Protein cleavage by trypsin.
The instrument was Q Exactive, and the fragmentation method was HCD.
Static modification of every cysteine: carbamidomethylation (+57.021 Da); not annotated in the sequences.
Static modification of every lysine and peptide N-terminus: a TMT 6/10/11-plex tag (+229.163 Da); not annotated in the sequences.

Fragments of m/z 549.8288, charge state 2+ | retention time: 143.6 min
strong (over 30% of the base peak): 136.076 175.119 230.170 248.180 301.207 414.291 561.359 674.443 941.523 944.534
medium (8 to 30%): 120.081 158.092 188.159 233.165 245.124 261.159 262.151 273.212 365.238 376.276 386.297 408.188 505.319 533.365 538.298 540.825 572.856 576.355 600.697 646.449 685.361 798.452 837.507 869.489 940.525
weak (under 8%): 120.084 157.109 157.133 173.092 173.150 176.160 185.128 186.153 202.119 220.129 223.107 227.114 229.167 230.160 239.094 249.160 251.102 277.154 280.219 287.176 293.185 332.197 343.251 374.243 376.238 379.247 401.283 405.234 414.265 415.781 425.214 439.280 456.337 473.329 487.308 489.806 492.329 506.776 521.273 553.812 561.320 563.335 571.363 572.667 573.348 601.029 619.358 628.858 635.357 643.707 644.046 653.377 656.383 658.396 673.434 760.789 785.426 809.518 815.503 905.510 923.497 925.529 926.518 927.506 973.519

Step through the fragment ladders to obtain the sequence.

The precursor's neutral mass is 1097.643 Da, given m/z 549.8288 and charge 2+.

y series, read from the C-terminus, starting from water plus a proton (19.018):
y1 175.119: +156.101 = R
y2 262.151: +87.032 = S
y3 425.214: +163.063 = Y
y4 538.298: +113.084 = L/I
y5 685.361: +147.063 = F
y6 798.452: +113.091 = L/I
Delta mass, final y ion to intact peptide (MH+): 300.20 = A with the terminal +229.16

The b ions, taken from the N-terminus, build up from a proton (1.007):
b1 301.207: +300.200 = A with the terminal +229.16
b2 414.291: +113.084 = L/I
b3 561.359: +147.068 = F
b4 674.443: +113.084 = L/I
b5 837.507: +163.064 = Y
Subtracting water and the last b ion from MH+: 243.13 = tentatively R + S, order unknown

The peptide assignment is ALFLYSR, for which the calculated mass is 1097.644 Da. Caveat: nothing in these steps tells L from I.

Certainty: almost certain
Interpreted peaks:
m/z 120.081: F immonium
m/z 136.076: Y immonium
m/z 157.109: y1-H2O
m/z 158.092: y1-NH3
m/z 175.119: y1
m/z 223.107: internal-YS-CO
m/z 230.170: whole tag
m/z 233.165: internal-LF-CO
m/z 245.124: y2-NH3
m/z 249.160: internal-LY-CO
m/z 251.102: internal-YS
m/z 261.159: internal-LF
m/z 262.151: y2
m/z 273.212: a1
m/z 277.154: internal-LY
m/z 301.207: b1
m/z 374.243: internal-LFL
m/z 386.297: a2
m/z 408.188: y3-NH3
m/z 414.291: b2
m/z 425.214: y3
m/z 521.273: y4-NH3
m/z 533.365: a3
m/z 538.298: y4
m/z 540.825: precursor-H2O++
m/z 561.359: b3
m/z 646.449: a4
m/z 674.443: b4
m/z 685.361: y5
m/z 798.452: y6
m/z 837.507: b5